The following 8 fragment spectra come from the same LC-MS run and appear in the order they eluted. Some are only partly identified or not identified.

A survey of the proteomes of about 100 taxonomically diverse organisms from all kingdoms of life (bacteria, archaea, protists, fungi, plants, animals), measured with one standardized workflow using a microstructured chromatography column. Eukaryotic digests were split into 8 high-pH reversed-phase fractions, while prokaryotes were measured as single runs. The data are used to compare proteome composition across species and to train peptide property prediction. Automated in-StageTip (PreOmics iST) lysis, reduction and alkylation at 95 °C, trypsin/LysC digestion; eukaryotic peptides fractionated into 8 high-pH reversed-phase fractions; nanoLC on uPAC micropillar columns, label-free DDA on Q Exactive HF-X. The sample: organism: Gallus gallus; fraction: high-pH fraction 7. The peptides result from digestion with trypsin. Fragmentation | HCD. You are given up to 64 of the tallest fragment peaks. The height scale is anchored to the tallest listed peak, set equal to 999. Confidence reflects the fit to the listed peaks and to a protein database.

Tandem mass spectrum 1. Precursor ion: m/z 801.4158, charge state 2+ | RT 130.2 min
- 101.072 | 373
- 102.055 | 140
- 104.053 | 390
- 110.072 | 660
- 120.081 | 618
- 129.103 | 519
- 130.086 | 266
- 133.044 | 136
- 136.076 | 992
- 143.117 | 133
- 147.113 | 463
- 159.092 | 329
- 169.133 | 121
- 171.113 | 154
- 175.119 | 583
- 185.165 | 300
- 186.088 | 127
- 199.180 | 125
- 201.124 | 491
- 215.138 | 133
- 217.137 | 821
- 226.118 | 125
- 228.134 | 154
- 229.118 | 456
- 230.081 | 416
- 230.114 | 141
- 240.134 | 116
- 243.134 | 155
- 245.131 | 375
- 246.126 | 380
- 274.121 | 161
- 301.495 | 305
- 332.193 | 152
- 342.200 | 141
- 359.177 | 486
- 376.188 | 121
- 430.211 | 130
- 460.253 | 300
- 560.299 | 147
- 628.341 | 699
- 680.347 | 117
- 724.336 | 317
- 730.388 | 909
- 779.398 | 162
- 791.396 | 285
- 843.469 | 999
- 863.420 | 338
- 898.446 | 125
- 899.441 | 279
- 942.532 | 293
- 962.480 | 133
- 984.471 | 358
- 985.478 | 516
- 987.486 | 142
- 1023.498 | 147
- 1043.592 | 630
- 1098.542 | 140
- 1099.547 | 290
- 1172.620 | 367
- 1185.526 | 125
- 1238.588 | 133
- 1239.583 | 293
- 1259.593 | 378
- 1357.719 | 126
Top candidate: MLNAETVLGNVQNAK (0.99)
Error: -4.5 ppm
Backbone bonds with an ion: 10 of 14
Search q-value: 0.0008
Species: Gallus gallus
Observed mass: 1600.817 Da
Fragment ions: imm. Q at 101.07 | imm. E at 102.06 | imm. M at 104.05 | y1-H2O at 129.10 | y1-NH3 at 130.09 | y1 at 147.11 | y2-NH3 at 201.12 | a2 at 217.14 | b2 at 245.13 | y3 at 332.19 | b3 at 359.18 | b4 at 430.21 | y4 at 460.25 | y7 at 730.39 | y8 at 843.47 | y9 at 942.53 | y10 at 1043.59 | y11 at 1172.62 | y13 at 1357.72

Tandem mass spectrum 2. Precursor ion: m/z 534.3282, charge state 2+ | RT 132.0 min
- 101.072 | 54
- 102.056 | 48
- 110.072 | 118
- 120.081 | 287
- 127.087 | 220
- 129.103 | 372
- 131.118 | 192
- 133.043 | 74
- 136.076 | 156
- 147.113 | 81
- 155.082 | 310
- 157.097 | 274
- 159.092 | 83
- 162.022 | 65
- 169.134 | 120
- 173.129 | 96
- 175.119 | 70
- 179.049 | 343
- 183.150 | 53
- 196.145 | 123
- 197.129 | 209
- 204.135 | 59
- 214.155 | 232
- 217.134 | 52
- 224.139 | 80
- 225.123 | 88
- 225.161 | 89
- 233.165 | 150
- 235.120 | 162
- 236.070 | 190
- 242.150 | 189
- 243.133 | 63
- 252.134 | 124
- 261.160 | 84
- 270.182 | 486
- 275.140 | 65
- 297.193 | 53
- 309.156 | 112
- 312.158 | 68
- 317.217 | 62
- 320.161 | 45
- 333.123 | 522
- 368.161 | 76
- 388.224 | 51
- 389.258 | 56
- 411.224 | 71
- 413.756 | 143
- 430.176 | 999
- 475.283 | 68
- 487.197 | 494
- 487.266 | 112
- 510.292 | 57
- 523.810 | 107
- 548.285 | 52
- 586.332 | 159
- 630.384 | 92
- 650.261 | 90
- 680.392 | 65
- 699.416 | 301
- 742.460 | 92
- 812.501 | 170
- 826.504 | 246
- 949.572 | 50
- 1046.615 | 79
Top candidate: QLPVDVVLGK (0.80); else other (0.20)
Observed mass: 1066.642 Da
Fragment ions: a1 at 101.07 | y1-H2O at 129.10 | y1 at 147.11 | y2 at 204.14 | a2 at 214.16 | b2-H2O at 224.14 | b2-NH3 at 225.12 | b2 at 242.15 | y3 at 317.22 | y8++ at 413.76 | y6 at 630.38 | y8 at 826.50

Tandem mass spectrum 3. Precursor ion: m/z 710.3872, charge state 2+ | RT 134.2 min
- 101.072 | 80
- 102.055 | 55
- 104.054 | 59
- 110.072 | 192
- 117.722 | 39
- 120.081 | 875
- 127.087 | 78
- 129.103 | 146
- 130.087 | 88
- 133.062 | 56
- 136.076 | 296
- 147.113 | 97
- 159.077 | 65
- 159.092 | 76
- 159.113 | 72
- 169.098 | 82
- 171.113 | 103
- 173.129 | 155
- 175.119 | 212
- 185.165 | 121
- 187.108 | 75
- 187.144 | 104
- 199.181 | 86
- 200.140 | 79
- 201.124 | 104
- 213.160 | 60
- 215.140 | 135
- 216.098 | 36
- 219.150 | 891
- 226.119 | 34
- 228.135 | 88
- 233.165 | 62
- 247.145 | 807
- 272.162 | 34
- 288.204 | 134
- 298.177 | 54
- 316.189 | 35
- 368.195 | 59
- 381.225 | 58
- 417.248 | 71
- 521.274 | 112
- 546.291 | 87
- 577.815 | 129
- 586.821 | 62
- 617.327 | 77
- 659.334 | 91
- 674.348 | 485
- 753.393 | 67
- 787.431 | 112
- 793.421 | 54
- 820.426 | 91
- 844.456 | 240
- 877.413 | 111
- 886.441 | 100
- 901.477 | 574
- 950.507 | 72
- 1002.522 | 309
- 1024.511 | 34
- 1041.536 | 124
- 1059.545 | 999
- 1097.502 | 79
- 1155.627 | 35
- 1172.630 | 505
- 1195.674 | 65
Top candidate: FVIGTGGLGAEELR picked at isotope +1 (0.99)
Backbone bonds with an ion: 12 of 13
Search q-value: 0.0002
Species: Gallus gallus
Observed mass: 1418.760 Da (M+1 peak)
Fragment ions: imm. E at 102.06 | imm. F at 120.08 | internal-GT at 159.08 | internal-IG at 171.11 | y1 at 175.12 | internal-VI-CO at 185.17 | internal-VI at 213.16 | internal-GTG at 216.10 | a2 at 219.15 | internal-GGL at 228.14 | b2 at 247.15 | internal-IGT at 272.16 | y2 at 288.20 | b4 at 417.25 | y11-H2O++ at 521.27 | y4 at 546.29 | y12-H2O++ at 577.82 | y12++ at 586.82 | y5 at 617.33 | y6 at 674.35 | y7 at 787.43 | y8 at 844.46 | y9 at 901.48 | b11 at 1002.52 | y11-H2O at 1041.54 | y11 at 1059.55 | y12 at 1172.63

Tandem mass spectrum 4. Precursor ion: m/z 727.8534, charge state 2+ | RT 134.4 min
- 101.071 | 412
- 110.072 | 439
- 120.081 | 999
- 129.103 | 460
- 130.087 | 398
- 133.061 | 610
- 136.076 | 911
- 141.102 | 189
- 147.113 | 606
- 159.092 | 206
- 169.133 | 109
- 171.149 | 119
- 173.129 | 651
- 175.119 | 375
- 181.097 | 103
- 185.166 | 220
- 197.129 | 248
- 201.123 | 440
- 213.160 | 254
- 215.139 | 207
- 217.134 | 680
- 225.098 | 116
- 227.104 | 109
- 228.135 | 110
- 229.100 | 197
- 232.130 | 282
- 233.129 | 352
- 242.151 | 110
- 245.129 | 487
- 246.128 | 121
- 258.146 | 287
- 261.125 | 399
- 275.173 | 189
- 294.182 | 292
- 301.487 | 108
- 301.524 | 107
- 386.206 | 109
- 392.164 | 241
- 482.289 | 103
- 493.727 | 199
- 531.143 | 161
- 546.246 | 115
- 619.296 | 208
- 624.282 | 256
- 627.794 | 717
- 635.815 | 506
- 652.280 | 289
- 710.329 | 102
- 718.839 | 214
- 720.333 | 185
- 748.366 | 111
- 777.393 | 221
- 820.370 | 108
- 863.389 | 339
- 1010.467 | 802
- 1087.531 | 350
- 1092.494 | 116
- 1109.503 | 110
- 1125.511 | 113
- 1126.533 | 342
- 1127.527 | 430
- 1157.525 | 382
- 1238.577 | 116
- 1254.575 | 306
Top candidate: VTPFFDN[+0.9840]VMQQK (0.65); else VTPFFDNVMQ[+0.9840]QK (0.35)
The fragments leave the site open.
Species: Gallus gallus
Observed mass: 1453.692 Da
Fragment ions for the first candidate: imm. Q at 101.07 | imm. F at 120.08 | y1-H2O at 129.10 | y1-NH3 at 130.09 | y1 at 147.11 | a2 at 173.13 | b2 at 201.12 | y2-NH3 at 258.15 | y2 at 275.17 | y3-NH3 at 386.21 | y10++ at 627.79 | precursor-H2O++ at 718.84 | y6 at 748.37 | y7 at 863.39 | y8 at 1010.47 | y9 at 1157.53 | y10 at 1254.58

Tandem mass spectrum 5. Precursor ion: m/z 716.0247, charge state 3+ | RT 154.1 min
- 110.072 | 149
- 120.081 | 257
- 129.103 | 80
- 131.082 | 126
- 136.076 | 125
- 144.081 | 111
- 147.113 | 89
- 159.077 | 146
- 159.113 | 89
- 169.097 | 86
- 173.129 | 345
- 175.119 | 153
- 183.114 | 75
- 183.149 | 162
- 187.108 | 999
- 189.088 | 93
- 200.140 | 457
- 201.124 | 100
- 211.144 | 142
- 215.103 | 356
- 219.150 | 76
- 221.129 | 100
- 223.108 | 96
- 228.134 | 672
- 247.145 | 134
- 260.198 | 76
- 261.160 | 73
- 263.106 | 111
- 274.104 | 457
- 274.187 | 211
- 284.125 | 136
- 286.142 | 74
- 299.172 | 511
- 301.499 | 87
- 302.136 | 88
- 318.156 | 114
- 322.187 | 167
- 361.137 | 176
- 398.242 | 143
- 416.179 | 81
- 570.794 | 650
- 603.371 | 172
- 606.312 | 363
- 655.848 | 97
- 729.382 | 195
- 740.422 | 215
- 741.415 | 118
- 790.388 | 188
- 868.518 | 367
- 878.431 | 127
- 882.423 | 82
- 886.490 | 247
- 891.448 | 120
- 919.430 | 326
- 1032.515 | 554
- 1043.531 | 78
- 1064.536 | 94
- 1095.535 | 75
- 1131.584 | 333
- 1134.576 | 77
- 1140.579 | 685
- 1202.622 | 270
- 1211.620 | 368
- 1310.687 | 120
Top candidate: DVSTGDIFVAPSTDHPALFR picked at isotope +1 (0.99)
Backbone bonds with an ion: 10 of 19
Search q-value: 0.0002
Species: Gallus gallus
Observed mass: 2145.052 Da (M+1 peak)
Fragment ions: imm. H at 110.07 | imm. F at 120.08 | y1 at 175.12 | a2 at 187.11 | b2 at 215.10 | internal-TGD at 274.10 | b3-H2O at 284.13 | internal-GDI at 286.14 | b3 at 302.14 | y2 at 322.19 | internal-STGD at 361.14 | y10++ at 570.79 | y11++ at 606.31 | y12++ at 655.85 | y13++ at 729.38 | y6 at 740.42 | y9 at 1043.53 | y10 at 1140.58 | y11 at 1211.62 | y12 at 1310.69

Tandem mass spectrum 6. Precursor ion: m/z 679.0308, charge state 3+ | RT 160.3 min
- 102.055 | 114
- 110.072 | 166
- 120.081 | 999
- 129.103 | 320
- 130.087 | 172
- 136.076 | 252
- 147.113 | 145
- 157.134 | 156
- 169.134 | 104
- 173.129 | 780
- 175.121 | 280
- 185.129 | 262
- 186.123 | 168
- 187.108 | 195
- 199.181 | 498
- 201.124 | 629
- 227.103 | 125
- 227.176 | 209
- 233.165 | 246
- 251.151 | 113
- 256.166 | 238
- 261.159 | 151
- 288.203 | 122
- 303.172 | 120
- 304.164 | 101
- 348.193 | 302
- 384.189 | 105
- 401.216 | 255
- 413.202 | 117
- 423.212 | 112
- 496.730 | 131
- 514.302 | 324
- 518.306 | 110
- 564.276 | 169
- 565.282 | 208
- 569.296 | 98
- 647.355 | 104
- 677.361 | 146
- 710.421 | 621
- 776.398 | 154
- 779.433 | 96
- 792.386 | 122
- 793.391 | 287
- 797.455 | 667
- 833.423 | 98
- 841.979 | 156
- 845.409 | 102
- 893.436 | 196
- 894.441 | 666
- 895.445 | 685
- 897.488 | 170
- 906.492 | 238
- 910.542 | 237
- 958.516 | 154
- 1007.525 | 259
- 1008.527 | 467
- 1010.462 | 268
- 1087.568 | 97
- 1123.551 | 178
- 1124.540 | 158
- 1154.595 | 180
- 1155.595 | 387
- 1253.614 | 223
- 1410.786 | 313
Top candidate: HLGPLEESM[+15.9949]LLSPVPELR picked at isotope +2 (0.99)
Backbone bonds with an ion: 11 of 17
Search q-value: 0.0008
Species: Gallus gallus
Observed mass: 2034.071 Da (M+2 peak)
Fragment ions: imm. E at 102.06 | imm. H at 110.07 | y1 at 175.12 | b2 at 251.15 | y2 at 288.20 | b8-H2O++ at 423.21 | b9-H2O++ at 496.73 | y4 at 514.30 | b5 at 518.31 | b6 at 647.36 | y6 at 710.42 | b7 at 776.40 | y7-H2O at 779.43 | y7 at 797.46 | b8-H2O at 845.41 | y8 at 910.54 | b9 at 1010.46 | b10 at 1123.55

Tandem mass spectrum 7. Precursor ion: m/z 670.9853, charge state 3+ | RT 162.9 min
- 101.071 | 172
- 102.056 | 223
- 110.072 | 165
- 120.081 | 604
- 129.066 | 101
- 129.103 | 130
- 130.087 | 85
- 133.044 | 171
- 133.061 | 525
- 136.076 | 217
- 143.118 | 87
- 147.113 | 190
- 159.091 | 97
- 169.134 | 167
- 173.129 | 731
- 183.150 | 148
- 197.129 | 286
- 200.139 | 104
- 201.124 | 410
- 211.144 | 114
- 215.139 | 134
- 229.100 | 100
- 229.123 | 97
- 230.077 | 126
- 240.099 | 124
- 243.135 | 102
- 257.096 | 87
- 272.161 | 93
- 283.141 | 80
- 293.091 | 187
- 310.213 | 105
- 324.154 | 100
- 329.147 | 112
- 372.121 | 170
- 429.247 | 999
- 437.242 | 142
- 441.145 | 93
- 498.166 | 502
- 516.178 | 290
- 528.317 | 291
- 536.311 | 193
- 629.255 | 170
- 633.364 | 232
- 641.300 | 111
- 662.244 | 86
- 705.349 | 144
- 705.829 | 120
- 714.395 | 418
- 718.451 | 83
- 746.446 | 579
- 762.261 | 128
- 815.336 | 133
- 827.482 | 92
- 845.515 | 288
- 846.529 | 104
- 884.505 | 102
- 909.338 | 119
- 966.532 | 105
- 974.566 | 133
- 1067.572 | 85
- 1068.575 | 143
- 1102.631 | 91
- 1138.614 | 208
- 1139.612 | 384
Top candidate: VPLPPELVEQFGHM[+15.9949]QC[+57.0215]N (0.99)
Error: +0.1 ppm
Backbone bonds with an ion: 10 of 16
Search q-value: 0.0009
Observed mass: 2009.934 Da
Fragment ions: imm. Q at 101.07 | imm. E at 102.06 | imm. H at 110.07 | imm. F at 120.08 | imm. C(cam) at 133.04 | y1 at 133.06 | a2 at 169.13 | b2 at 197.13 | y2 at 293.09 | b3 at 310.21 | internal-PPE at 324.15 | internal-LPPE at 437.24 | internal-PPELV at 536.31 | b6 at 633.36 | a7 at 718.45 | b7 at 746.45 | y6 at 762.26 | b8 at 845.52 | y7 at 909.34 | b9 at 974.57

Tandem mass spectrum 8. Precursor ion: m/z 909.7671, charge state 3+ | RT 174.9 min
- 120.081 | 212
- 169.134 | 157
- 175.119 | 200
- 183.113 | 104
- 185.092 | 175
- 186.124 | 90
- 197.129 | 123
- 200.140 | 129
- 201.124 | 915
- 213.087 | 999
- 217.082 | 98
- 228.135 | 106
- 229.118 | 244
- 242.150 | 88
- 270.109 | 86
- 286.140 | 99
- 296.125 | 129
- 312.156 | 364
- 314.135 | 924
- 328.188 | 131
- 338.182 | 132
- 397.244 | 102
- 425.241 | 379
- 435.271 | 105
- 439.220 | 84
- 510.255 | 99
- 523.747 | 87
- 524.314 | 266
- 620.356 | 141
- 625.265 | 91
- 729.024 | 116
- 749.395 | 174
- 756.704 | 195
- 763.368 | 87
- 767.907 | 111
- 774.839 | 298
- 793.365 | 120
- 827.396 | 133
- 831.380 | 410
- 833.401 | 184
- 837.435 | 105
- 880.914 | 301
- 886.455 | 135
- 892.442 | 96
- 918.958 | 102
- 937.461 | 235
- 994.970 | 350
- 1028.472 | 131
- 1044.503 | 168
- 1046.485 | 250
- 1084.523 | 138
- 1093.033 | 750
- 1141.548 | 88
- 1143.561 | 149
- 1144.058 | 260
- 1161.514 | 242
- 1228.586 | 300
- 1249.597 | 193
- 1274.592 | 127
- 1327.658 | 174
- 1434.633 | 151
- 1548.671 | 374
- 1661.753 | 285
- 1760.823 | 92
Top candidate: DLPDTPVDLVINC[+57.0215]LDC[+57.0215]HENAFLR picked at isotope +1 (0.99)
Backbone bonds with an ion: 18 of 22
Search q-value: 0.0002
Species: Gallus gallus
Observed mass: 2726.279 Da (M+1 peak)
Fragment ions: imm. F at 120.08 | internal-PV-CO at 169.13 | y1 at 175.12 | internal-PD-CO at 185.09 | internal-PV at 197.13 | internal-IN-CO at 200.14 | a2 at 201.12 | internal-PD at 213.09 | internal-DT at 217.08 | internal-IN at 228.14 | b2 at 229.12 | internal-PDT-H2O at 296.13 | internal-PVD at 312.16 | internal-PDT at 314.14 | internal-VDL at 328.19 | internal-PVDL at 425.24 | y3 at 435.27 | internal-PDTPV at 510.26 | y8++ at 523.75 | y5 at 620.36 | y6 at 749.40 | y12++ at 774.84 | y13++ at 831.38 | y21+++ at 833.40 | y14++ at 880.91 | y7 at 886.46 | y15++ at 937.46 | y16++ at 994.97 | y8-H2O at 1028.47 | y17++ at 1044.50 | y8 at 1046.49 | y18-NH3++ at 1084.52 | y18++ at 1093.03 | y19++ at 1143.56 | y19++ isotope at 1144.06 | y9 at 1161.51 | y21++ at 1249.60 | y10 at 1274.59 | y11 at 1434.63 | y12 at 1548.67 | y13 at 1661.75 | y14 at 1760.82